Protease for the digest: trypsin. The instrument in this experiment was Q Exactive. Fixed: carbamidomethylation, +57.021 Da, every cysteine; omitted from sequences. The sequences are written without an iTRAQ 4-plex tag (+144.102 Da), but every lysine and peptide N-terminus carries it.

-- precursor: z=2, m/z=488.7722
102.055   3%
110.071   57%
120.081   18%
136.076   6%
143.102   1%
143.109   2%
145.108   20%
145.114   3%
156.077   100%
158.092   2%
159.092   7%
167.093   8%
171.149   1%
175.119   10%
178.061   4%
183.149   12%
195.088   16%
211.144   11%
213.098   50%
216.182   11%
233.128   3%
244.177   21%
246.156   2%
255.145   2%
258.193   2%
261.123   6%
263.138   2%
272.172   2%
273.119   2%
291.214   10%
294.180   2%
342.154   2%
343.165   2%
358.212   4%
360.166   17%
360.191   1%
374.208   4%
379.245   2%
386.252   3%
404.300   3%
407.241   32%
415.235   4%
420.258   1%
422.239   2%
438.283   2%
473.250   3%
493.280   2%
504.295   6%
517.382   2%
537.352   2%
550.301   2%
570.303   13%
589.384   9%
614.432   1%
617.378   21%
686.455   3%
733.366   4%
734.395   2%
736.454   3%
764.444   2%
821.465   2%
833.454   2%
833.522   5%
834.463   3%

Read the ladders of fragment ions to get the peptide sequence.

Neutral precursor mass: 975.530 Da, from m/z 488.7722 at charge 2+.

Stepping through the y ions from the C-terminus, beginning from water plus a proton (19.018):
y1 156.077: +137.059 = H
y2 213.098: +57.021 = G
y3 360.166: +147.068 = F
y4 473.250: +113.084 = L/I
y5 570.303: +97.053 = P
y6 733.366: +163.063 = Y
Last y ion to whole peptide (MH+): 243.17 = V with the terminal +144.10

b series from the N-terminal end, starting value H+ (1.007):
b1 244.177: +243.170 = V with the terminal +144.10
b2 407.241: +163.064 = Y
b3 504.295: +97.054 = P
b4 617.378: +113.083 = L/I
b5 764.444: +147.066 = F
b6 821.465: +57.021 = G
Last b -> MH+ - H2O (whole peptide): 137.06 = H

VYPLFGH is the matched peptide, and its calculated mass is 975.530 Da. The mass differences alone cannot distinguish L from I.

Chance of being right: 0.99
Identified fragments:
* 110.071 = immonium H
* 120.081 = immonium F
* 136.076 = immonium Y
* 145.108 = whole tag
* 156.077 = y1
* 183.149 = internal PL-CO
* 195.088 = y2-H2O
* 211.144 = internal PL
* 213.098 = y2
* 216.182 = a1
* 233.128 = internal YP-CO
* 244.177 = b1
* 261.123 = internal YP
* 342.154 = y3-H2O
* 358.212 = internal PLF
* 360.166 = y3
* 374.208 = internal YPL
* 379.245 = a2
* 407.241 = b2
* 415.235 = internal PLFG
* 473.250 = y4
* 504.295 = b3
* 570.303 = y5
* 589.384 = a4
* 617.378 = b4
* 733.366 = y6
* 736.454 = a5
* 764.444 = b5
* 821.465 = b6